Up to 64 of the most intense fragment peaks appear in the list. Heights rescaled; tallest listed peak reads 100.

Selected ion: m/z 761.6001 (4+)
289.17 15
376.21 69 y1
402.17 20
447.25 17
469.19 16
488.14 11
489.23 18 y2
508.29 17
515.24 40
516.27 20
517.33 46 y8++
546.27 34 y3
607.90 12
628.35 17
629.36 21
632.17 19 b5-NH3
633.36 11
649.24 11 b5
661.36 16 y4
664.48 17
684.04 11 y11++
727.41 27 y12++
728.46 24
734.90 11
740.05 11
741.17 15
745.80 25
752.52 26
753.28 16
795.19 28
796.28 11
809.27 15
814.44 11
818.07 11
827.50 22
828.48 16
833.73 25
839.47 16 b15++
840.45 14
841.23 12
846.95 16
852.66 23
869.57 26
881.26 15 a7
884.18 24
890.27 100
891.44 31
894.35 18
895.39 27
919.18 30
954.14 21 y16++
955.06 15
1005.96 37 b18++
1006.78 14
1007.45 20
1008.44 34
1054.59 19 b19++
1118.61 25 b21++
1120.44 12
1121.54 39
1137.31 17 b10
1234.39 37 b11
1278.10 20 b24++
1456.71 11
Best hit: NM(+15.99)NC(+57.02)IEMGGNPLENSGFEPGAFDGLK(+229.16)
Confidence: 0.55
Next best: NMNC(+57.02)IEM(+15.99)GGNPLENSGFEPGAFDGLK(+229.16) [0.30]; NMNC(+57.02)IEMGGNP(+15.99)LENSGFEPGAFDGLK(+229.16) [0.05]
Protein: Biglycan (BGN, P21810)
Location: 184-209
Taxon: Homo sapiens

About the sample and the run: This one is from Homo sapiens. Proteins were cut into peptides with trypsin. These are CID spectra acquired on Orbitrap Fusion. MS2 resolution: low (0.5 m/z tolerance).